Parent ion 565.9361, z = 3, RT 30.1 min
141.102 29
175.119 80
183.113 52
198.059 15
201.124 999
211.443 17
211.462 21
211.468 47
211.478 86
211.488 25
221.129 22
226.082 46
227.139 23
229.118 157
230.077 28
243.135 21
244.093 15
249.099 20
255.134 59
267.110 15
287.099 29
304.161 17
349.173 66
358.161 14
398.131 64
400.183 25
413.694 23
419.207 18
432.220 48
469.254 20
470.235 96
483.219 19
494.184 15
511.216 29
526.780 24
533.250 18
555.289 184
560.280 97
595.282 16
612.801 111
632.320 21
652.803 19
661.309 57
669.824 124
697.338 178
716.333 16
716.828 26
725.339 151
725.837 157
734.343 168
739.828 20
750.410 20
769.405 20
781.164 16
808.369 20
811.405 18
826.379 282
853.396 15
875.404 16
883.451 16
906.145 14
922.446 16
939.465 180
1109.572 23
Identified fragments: y(1) +R at 175.119 | y(2) +E at 304.161 | y(3) +Q at 432.220 | y(4) +Q at 560.280 | y(5) +H at 697.338 | y(5) 2+ at 349.173 | y(6) +E at 826.379 | y(6) 2+ at 413.694 | y(7) +I at 939.465 | y(7) 2+ at 470.235 | y(8) 2+ +L at 526.780 | y(9) +G at 1109.572 | y(9) 2+ at 555.289 | y(10) 2+ +D at 612.801 | y(11) 2+ +N at 669.824 | y(12) 2+ +E at 734.343 | b(2) +DL at 229.118 | b(3) +E at 358.161 | y(6)-H2O at 808.369 | y(7)-NH3 at 922.446 | y(11)-NH3 2+ at 661.309 | y(12)-H2O 2+ at 725.339 | y(12)-NH3 2+ at 725.837 | b(8)-NH3 at 853.396 | a(2) at 201.124 | int. EN-H2O at 226.082 | int. ND at 230.077 | int. LE at 243.135 | int. EN at 244.093 | int. EH-H2O at 249.099 | int. EH at 267.110 | int. NDG at 287.099 | int. NDGL at 400.183
Top candidate: DLENDGLIEHQQER - 0.99
Modifications: none | Formula: C69H110N22O28 | Precursor mass error: +0.3 ppm | Share of listed intensity explained: 81% | Bonds covered: 12 of 13 | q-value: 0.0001 | Protein: Sll0088 protein (sll0088, Q55789) | Order not fixed by the main ion series: D1-L2

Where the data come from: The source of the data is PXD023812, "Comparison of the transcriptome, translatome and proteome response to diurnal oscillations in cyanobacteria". The specimen is from Synechocystis sp. PCC 6803 substr. GT-I. Conditions of this sample: strain: PCC 6803 substrain GT-I; material: cells; medium: BG-11; setting: turbidostat photobioreactor, artificial day-night light regime, 7% CO2. Proteolytic enzyme: trypsin. Fragmentation: HCD; instrument: Q Exactive HF.